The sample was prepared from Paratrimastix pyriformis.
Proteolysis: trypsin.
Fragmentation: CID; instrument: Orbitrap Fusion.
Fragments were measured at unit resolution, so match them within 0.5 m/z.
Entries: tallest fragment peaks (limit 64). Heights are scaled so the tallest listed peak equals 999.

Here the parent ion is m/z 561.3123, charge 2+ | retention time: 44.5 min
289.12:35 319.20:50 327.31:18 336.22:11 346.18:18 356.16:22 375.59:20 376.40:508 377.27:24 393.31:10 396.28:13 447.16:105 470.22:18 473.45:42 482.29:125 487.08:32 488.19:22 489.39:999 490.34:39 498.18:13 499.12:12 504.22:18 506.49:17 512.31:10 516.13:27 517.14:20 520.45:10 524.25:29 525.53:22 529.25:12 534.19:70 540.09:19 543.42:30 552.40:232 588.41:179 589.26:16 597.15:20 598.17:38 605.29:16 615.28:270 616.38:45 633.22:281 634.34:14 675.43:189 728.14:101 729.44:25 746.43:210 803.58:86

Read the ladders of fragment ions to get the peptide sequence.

Precursor record: m/z 561.3123 | charge 2+ | neutral mass 1120.610 Da.

We read the y series from the C-terminus, starting from water plus a proton (19.018):
y1 376.40: +357.38 = K(+229.16)
y2 489.39: +112.99 = L/I
y3 588.41: +99.02 = V
y4 675.43: +87.02 = S
y5 803.58: +128.15 = Q
Final y -> MH+: 318.04 = an unresolved gap

b ions, from the N-terminus, starting at a proton (1.007):
b ion 319.20: +318.19 = an unresolved gap
b ion 447.16: +127.96 = Q
b ion 534.19: +87.03 = S
b ion 633.22: +99.03 = V
b ion 746.43: +113.21 = L/I
How far from the last b ion to MH+ minus water? 357.18 = K(+229.16)

From these steps alone: (318.19 Da)QSVLK[TMT6plex]. I and L are not distinguished.

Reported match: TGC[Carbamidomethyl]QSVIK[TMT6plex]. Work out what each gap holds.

The gap of 318.19 is TGC[Carbamidomethyl], calculated 318.100.
Whole peptide: calculated 1120.611 Da, measured 1120.610.

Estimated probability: 0.99
Assigned peaks: {"319.20": "b3", "376.40": "y1", "377.27": "y1 13C", "447.16": "b4", "482.29": "y6++", "489.39": "y2", "490.34": "y2 13C", "516.13": "b5-H2O", "534.19": "b5", "552.40": "prec-H2O++", "588.41": "y3", "589.26": "y3 13C", "615.28": "b6-H2O", "633.22": "b6", "634.34": "b6 13C", "675.43": "y4", "729.44": "b7-NH3", "746.43": "b7", "803.58": "y5"}